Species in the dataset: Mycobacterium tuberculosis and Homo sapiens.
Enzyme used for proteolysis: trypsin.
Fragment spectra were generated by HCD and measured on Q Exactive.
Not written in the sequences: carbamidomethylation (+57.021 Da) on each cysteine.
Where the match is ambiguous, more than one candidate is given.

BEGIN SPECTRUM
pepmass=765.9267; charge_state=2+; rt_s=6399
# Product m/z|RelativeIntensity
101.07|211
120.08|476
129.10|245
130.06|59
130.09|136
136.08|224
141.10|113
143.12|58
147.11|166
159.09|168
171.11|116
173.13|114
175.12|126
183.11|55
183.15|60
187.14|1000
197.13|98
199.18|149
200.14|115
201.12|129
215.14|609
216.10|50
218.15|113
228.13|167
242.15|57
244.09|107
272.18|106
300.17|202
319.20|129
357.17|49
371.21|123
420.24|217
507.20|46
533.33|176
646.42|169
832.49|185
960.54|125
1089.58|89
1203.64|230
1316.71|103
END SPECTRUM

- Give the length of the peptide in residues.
  Peptide length = 13 residues.

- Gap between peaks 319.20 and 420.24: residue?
  Taking the difference yields 101.04, in agreement with threonine (T), residue mass 101.05.

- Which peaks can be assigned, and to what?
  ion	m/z
imm Q	101.07
y1-H2O	129.10
y1-NH3	130.09
y1	147.11
imm W	159.09
a2	187.14
b2-H2O	197.13
y2-H2O	200.14
y2-NH3	201.12
b2	215.14
internal NE-CO	216.10
y2	218.15
internal IN	228.13
internal NE	244.09
internal WL-CO	272.18
internal WL	300.17
y3	319.20
internal INE	357.17
y4	420.24
y5	533.33
y6	646.42
y7	832.49
y8	960.54
y9	1089.58
y10	1203.64
y11	1316.71

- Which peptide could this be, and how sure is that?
  #1 TLINEQWLLTTAK - confident